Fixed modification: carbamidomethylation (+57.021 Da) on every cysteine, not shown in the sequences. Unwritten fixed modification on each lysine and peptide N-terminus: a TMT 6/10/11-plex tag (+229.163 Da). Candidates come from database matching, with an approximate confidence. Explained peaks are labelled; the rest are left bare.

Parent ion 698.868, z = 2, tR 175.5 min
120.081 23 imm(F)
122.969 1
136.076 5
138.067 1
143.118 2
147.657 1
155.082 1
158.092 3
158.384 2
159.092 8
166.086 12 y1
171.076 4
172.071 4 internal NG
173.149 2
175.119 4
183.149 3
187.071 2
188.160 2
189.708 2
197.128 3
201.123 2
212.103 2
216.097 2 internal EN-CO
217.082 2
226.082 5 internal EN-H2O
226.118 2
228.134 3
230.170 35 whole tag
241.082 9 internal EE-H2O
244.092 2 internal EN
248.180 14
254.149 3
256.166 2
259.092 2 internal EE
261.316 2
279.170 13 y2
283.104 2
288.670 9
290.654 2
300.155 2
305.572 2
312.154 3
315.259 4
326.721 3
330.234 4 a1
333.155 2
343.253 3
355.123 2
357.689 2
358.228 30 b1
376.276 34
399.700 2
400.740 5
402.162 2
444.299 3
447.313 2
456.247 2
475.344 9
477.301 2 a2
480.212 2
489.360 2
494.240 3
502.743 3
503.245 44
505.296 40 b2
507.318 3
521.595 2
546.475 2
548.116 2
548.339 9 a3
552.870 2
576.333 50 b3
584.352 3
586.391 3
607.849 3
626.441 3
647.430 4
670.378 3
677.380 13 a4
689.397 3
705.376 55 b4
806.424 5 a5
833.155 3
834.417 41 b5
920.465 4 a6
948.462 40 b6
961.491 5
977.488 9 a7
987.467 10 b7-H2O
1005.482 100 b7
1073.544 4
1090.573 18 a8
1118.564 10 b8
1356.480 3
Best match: QFAEENGLLF, 99%
Elemental formula: C62[13C]4H98N13[15N]O19 | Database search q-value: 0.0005 | Precursor neutral mass: 1395.721 Da | Specificity: one end was not made by the enzyme | Order not shown by the fragments: none

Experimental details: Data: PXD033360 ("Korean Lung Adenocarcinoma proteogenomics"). In terms of species, the sample is from Homo sapiens. Proteogenomic study of lung adenocarcinoma in never-smokers lacking EGFR and ALK alterations, integrating genome, transcriptome and TMT-based proteome and phosphoproteome of tumors and adjacent normal tissue. Tumors were classified into proliferation, immune, angiogenesis and metabolism subgroups with distinct outcomes. Each run is one high-pH fraction of a TMT 10-plex set mixing several patients' samples. Sample conditions: material: lung tissue; clinical group: never-smoker lung adenocarcinoma without EGFR or ALK alteration; extract: tryptic peptides, high-pH reversed-phase fraction, global proteome; fraction: 9. Digestion: trypsin. Instrument: Q Exactive; fragmentation: HCD.